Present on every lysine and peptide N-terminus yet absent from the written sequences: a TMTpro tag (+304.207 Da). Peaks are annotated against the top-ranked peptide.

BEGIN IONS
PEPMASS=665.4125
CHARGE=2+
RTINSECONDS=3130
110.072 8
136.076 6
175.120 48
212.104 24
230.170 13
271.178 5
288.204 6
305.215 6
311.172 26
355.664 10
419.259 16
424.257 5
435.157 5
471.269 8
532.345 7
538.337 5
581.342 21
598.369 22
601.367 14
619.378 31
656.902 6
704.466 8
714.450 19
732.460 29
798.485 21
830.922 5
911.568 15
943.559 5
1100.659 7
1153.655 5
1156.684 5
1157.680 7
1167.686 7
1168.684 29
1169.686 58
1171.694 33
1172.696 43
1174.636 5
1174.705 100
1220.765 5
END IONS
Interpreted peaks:
  175.120 y1
  271.178 y2-NH3
  288.204 y2
  305.215 cleaved tag
  311.172 int. PNV
  419.259 b1
  424.257 int. IPNV
  532.345 b2
  581.342 y5-NH3
  598.369 y5
  601.367 b3-H2O
  619.378 b3
  656.902 precursor-NH3 2+
  704.466 a4
  714.450 b4-H2O
  732.460 b4
  798.485 y7
  911.568 y8
  943.559 b6
Best match: NISIPNVLR
Match confidence: 99%
Alternatives: none close
Modified residues: only the fixed ones
Chemical formula: C53[13C]7H105N15[15N]2O16
Share of listed intensity explained: 45%
Backbone bonds with an ion: 7 of 8
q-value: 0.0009
Protein match: N-acyl-phosphatidylethanolamine-hydrolyzing phospholipase D (Napepld, Q8BH82)
Residues whose order the peaks leave open: P5-N6

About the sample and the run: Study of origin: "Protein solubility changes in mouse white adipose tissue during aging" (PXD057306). Derived from Mus musculus. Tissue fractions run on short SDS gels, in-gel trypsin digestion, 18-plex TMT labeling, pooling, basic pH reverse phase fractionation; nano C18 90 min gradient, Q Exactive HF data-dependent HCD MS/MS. Recorded for this sample: run type: fraction series; material: white adipose tissue; fraction: basic pH reverse phase fraction 40. Protein digestion was performed with trypsin. For these measurements the instrument was Q Exactive HF and fragmentation was done by HCD.